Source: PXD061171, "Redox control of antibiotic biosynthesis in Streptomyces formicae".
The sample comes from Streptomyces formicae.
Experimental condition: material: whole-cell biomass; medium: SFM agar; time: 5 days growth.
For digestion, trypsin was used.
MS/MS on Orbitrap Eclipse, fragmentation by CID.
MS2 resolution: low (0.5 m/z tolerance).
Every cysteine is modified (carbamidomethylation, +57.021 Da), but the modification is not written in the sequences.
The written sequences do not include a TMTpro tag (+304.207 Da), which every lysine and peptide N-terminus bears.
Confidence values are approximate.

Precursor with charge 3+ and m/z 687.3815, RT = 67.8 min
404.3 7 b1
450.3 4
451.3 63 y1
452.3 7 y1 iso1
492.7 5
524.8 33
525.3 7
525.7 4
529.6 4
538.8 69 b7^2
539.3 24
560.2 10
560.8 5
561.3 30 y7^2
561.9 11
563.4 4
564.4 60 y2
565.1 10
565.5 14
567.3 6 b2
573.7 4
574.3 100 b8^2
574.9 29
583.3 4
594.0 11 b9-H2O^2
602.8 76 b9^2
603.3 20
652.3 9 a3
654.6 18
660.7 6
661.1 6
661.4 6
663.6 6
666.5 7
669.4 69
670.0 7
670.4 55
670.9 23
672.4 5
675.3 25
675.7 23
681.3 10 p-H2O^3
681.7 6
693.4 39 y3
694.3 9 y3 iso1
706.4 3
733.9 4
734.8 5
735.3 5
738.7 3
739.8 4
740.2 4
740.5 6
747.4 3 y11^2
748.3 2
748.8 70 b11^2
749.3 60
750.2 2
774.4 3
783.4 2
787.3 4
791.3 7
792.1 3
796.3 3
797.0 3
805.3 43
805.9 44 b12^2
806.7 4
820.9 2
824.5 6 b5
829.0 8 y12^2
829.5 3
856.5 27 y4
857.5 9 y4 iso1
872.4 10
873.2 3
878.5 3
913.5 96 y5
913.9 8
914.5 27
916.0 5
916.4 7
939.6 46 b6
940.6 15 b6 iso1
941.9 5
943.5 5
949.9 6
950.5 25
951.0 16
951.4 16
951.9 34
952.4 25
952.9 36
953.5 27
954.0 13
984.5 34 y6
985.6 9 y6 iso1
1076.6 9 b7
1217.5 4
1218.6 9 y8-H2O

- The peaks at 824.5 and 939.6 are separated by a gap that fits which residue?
  Subtraction gives 115.1, which matches the residue mass of aspartate (D) (115.0).

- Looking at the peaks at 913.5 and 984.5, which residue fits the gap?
  The separation is 71.0, consistent with alanine (A) at residue mass 71.0.

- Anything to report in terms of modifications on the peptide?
  No, nothing to report.

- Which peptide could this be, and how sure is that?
  VYLGSDHAGYELK [99%]

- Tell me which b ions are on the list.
  b1, b2, b5, b6, b7, b8, b9, b11 and b12.